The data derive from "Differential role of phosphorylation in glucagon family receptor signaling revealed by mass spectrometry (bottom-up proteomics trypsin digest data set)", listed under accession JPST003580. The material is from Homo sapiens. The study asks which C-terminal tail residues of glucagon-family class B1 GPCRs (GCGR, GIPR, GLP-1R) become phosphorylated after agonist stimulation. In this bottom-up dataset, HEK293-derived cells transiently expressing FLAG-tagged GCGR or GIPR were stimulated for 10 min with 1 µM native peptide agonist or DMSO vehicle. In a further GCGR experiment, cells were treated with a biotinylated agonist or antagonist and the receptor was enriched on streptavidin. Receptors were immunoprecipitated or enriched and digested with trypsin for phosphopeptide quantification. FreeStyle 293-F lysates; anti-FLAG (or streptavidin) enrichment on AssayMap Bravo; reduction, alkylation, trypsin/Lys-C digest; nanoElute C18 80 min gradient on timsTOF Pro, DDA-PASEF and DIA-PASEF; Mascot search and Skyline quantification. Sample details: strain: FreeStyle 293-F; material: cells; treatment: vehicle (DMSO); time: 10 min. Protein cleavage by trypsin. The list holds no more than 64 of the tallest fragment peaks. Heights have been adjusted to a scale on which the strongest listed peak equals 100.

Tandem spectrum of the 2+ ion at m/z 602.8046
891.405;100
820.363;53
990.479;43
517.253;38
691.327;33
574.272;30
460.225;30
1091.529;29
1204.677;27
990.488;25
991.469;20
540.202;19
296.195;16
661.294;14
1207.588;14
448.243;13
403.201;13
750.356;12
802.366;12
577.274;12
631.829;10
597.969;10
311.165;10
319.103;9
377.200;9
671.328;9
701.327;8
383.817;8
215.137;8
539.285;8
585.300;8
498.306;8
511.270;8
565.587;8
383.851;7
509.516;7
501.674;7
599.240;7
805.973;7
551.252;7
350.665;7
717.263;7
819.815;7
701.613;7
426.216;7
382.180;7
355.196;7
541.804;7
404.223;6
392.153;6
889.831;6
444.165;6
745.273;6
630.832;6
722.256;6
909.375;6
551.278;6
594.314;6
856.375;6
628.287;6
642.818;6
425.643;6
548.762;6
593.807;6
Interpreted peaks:
y3 377.200
y4 448.243
y5 577.274
y6 691.327
y7 820.363
y8 891.405
y9 990.479
y10 1091.529
b2 215.137
y7-H2O 802.366
b3-H2O 296.195
p-H2O^2+ 593.807
Putative peptide: LTVAENEAETK (0.99)
Modifications: none; Chemical formula: C50H85N13O21; Calculated mass: 1203.5983 Da; Backbone bonds with an ion: 8 of 10; Protein match: Bifunctional glutamate/proline--tRNA ligase (EPRS1, P07814); Residues: 1390-1400; Protein's organism: Homo sapiens; Observed mass: 1203.595 Da; Residues whose order the peaks leave open: E9-K11